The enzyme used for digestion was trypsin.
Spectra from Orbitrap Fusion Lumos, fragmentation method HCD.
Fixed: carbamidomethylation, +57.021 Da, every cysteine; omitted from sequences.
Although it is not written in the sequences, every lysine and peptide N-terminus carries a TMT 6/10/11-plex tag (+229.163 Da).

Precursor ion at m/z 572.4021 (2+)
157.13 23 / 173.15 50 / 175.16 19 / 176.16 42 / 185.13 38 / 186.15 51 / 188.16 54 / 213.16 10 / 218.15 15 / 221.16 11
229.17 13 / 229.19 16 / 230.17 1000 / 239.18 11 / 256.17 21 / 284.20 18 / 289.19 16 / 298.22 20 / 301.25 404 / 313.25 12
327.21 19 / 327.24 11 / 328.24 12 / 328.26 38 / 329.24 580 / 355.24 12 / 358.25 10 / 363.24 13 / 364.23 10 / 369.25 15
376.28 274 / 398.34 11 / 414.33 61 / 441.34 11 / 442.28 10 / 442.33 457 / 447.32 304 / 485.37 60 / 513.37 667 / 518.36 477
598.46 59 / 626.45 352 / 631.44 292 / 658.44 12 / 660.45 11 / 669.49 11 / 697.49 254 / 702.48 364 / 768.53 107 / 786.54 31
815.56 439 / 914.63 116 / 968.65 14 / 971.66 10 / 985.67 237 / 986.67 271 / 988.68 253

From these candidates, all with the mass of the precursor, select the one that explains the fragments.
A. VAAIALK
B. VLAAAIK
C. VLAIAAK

Chosen: C (VLAIAAK). b and y ions matched: 4 for A, 8 for B and 12 for C.

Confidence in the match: 99%
Peak labels:
230.17 intact tag
513.37 b3
329.24 b1
518.36 y3
442.33 b2
815.56 y6
301.25 a1
702.48 y5
626.45 b4
447.32 y2
631.44 y4
376.28 y1
697.49 b5
768.53 b6
414.33 a2
485.37 a3
598.46 a4
185.13 internal LA
157.13 internal LA-CO
256.17 internal AIA
298.22 internal LAI
327.21 internal AIAA
369.25 internal LAIA
669.49 a5